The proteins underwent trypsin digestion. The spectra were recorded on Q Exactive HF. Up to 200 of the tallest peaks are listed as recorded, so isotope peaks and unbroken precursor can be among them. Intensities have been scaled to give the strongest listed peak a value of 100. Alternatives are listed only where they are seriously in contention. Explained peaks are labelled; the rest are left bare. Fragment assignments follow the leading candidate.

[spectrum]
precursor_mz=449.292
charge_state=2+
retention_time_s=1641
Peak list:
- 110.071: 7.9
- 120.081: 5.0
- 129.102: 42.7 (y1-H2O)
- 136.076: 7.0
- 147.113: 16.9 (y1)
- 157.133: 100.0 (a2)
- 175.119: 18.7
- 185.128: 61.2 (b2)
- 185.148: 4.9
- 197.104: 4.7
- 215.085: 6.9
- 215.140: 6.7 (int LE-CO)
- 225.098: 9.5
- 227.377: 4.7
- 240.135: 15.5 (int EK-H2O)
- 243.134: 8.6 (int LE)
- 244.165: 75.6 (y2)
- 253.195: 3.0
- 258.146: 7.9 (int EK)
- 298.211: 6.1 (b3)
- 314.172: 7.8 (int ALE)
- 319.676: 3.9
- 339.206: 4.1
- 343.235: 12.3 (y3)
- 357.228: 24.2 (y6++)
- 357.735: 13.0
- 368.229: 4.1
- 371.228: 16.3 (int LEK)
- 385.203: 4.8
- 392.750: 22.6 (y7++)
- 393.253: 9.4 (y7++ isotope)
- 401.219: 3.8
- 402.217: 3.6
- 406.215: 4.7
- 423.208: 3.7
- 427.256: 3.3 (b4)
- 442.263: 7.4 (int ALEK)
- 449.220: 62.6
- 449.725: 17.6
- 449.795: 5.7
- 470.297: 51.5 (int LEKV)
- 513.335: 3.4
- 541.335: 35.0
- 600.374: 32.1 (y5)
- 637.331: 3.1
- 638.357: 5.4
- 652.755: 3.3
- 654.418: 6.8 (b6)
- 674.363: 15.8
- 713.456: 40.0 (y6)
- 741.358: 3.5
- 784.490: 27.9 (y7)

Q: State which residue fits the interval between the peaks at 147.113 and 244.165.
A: Subtraction gives 97.052, which matches the residue mass of proline (P) (97.053).

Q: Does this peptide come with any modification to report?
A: The answer is no.

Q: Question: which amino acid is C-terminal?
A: K, lysine.

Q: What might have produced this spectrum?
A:
#1 LALEKVPK	0.99

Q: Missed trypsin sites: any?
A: After K5; 1 in total.

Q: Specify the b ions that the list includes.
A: b2, b3, b4 and b6.

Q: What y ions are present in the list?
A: y1, y2, y3, y5, y6 and y7.